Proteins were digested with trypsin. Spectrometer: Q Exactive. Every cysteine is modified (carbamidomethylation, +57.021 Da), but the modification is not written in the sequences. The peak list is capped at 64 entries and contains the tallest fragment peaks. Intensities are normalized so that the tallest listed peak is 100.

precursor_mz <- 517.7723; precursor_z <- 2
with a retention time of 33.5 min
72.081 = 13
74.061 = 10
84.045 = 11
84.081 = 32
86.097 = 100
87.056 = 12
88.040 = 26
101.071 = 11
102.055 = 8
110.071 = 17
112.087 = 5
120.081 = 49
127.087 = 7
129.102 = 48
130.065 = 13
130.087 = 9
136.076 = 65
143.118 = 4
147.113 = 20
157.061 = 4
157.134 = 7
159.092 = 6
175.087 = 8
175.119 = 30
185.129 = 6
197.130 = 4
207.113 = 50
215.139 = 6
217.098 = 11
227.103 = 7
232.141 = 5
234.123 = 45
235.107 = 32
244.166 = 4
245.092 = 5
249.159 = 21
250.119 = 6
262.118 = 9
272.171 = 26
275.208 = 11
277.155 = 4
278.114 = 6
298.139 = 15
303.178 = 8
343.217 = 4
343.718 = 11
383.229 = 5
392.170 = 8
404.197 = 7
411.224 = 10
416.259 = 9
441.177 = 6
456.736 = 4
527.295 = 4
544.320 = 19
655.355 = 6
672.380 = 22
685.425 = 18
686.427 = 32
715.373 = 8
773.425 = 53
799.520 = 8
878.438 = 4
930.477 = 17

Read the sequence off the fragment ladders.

The neutral mass calculated from the precursor m/z 517.7723 and charge 2+ is 1033.530 Da.

With water plus a proton (19.018) as the starting point, the y ladder from the C-terminus reads:
y1 175.119: +156.101 = R
y2 303.178: +128.059 = Q
y3 416.259: +113.081 = L/I
y4 544.320: +128.061 = Q
y5 672.380: +128.060 = Q
y6 773.425: +101.045 = T
Between the last y ion and the whole peptide (MH+): 261.11 = a mass that would fit F + N

These singly charged ions give only part of the sequence: [gap 261.11]TQQLQR. Leu and Ile weigh the same, so both are written L.

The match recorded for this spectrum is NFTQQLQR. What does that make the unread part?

261.11 = NF (calculated 261.111)
Whole peptide: calculated 1033.530 Da, measured 1033.530.

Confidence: 0.99
Labelled peaks: Imm-L/I = 86.097, y6 = 773.425, Imm-F = 120.081, a2 = 234.123, y1 = 175.119, y5 = 672.380, y4 = 544.320, a1 = 87.056, Imm-Q-NH3 = 84.045, Imm-Q = 101.071, Imm-T = 74.061, y3 = 416.259, b2 = 262.118, y2 = 303.178, y5-NH3 = 655.355, Imm-R-NH3 = 112.087, b2-NH3 = 245.092, y4-NH3 = 527.295